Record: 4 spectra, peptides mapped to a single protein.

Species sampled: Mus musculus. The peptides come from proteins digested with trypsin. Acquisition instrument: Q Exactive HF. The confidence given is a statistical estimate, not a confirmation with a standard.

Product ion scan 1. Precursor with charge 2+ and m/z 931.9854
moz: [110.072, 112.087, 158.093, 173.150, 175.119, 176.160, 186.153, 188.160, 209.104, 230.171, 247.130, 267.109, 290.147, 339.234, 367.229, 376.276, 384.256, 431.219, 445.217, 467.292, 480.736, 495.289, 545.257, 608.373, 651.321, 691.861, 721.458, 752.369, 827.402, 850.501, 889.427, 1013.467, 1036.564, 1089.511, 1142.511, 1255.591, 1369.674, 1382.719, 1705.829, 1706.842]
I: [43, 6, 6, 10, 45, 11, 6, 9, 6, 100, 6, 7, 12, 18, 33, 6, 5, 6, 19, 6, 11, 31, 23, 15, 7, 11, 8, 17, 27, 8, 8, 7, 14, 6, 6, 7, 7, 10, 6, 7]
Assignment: (tmt)-HQLLEADISAHEDR, very strong, 99%
Peak annotations:
  110.072 imm H
  112.087 imm R-NH3
  158.093 y1-NH3
  175.119 y1
  209.104 int(AH)
  230.171 cleaved tag
  267.109 int(HE)
  290.147 y2
  339.234 a1
  367.229 b1
  467.292 a2
  495.289 b2
  608.373 b3
  721.458 b4
  827.402 y7
  850.501 b5
  1013.467 y9
  1036.564 b7
  1142.511 y10
  1255.591 y11

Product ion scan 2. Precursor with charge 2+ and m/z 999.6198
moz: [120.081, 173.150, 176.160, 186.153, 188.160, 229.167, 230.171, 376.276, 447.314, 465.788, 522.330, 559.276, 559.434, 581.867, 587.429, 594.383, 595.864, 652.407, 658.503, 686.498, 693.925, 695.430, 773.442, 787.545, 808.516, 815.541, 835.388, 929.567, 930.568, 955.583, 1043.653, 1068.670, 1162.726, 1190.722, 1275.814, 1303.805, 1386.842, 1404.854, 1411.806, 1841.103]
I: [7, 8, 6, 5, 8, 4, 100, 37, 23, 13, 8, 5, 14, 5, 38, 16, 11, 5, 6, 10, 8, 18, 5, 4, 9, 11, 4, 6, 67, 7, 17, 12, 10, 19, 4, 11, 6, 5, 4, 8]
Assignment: (tmt)-K(tmt)VEDLFLTFAK(tmt), very strong, 99%
Peak annotations:
  120.081 imm F
  230.171 cleaved tag
  376.276 y1
  447.314 y2
  522.330 b5++
  559.434 a1
  587.429 b1
  594.383 y3
  595.864 b6++
  652.407 b7++
  658.503 a2
  686.498 b2
  693.925 b8-H2O++
  695.430 y4
  787.545 a3
  808.516 y5
  815.541 b3
  930.568 b4
  955.583 y6
  1043.653 b5
  1068.670 y7
  1162.726 a6
  1190.722 b6
  1275.814 a7
  1303.805 b7
  1386.842 b8-H2O
  1404.854 b8
  1411.806 y10

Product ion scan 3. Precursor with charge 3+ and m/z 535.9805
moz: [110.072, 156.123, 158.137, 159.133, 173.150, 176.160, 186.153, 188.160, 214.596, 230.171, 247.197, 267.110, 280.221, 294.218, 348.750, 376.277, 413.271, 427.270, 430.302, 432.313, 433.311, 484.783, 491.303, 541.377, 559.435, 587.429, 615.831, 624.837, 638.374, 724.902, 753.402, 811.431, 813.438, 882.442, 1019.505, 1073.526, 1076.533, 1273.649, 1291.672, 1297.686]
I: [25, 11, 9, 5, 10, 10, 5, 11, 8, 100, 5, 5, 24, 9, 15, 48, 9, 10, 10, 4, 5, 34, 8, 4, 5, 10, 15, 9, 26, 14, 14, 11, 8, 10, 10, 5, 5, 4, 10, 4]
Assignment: (tmt)-K(tmt)HEDFDK(tmt), very strong, 99%
Peak annotations:
  110.072 imm H
  230.171 cleaved tag
  267.110 int(HE)
  294.218 b1++
  376.277 y1
  427.270 b3++
  484.783 b4++
  491.303 y2
  559.435 a1
  587.429 b1
  615.831 b6++
  638.374 y3
  753.402 y4
  882.442 y5
  1019.505 y6

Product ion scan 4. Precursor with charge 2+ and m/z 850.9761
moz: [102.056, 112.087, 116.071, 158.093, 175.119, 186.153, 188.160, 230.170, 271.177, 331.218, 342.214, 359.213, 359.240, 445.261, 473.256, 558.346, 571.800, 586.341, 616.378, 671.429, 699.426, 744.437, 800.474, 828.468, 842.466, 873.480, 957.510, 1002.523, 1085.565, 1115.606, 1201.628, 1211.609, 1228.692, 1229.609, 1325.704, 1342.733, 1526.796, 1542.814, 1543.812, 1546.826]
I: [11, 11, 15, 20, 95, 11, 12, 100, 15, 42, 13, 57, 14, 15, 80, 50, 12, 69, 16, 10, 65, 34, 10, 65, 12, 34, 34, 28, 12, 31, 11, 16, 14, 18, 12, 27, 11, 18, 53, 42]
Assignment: (tmt)-ENLLEEQGSIALR, very strong, 99%
Peak annotations:
  102.056 imm E
  112.087 imm R-NH3
  158.093 y1-NH3
  175.119 y1
  230.170 cleaved tag
  271.177 y2-NH3
  331.218 a1
  342.214 y3-NH3
  359.213 b1
  359.240 y3
  445.261 a2
  473.256 b2
  558.346 a3
  586.341 b3
  616.378 y6
  671.429 a4
  699.426 b4
  744.437 y7
  800.474 a5
  828.468 b5
  842.466 prec-NH3++
  873.480 y8
  957.510 b6
  1002.523 y9
  1085.565 b7
  1115.606 y10
  1211.609 b9-H2O
  1228.692 y11
  1342.733 y12

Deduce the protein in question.
Spectrin alpha chain, non-erythrocytic 1 (Sptan1, P16546).